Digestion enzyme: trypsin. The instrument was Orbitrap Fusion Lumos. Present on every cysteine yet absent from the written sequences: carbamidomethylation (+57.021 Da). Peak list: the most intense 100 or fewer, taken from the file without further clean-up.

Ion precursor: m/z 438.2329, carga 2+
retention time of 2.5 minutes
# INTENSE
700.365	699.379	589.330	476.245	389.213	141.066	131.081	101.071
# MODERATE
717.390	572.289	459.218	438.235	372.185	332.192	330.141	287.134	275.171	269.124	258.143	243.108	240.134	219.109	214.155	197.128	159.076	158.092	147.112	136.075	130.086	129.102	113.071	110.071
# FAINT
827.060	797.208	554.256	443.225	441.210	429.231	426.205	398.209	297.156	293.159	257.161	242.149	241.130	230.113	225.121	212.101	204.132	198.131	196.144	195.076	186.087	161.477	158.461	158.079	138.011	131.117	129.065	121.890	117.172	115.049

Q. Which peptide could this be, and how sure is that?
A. {"GTQLSGGQK": "confident, 99%"}

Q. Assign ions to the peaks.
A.
- Q immonium, 101.071
- internal GG, 115.049
- y1-H2O, 129.102
- y1-NH3, 130.086
- a2, 131.081
- b2-H2O, 141.066
- y1, 147.112
- internal GQ-CO, 158.092
- b2, 159.076
- internal GQ, 186.087
- internal QL-CO, 214.155
- y5-NH3++, 230.113
- internal QL, 242.149
- internal GGQ, 243.108
- y2-H2O, 257.161
- y2-NH3, 258.143
- b3-H2O, 269.124
- y2, 275.171
- b3, 287.134
- internal SGGQ, 330.141
- y3, 332.192
- y4-NH3, 372.185
- y4, 389.213
- precursor-H2O++, 429.231
- precursor++, 438.235
- y5-NH3, 459.218
- y5, 476.245
- y6, 589.330
- y7-H2O, 699.379
- y7-NH3, 700.365
- y7, 717.390

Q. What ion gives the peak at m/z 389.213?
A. m/z: 389.213 | Ion: y4 | Description: the last 4 residues (GGQK), charge 1+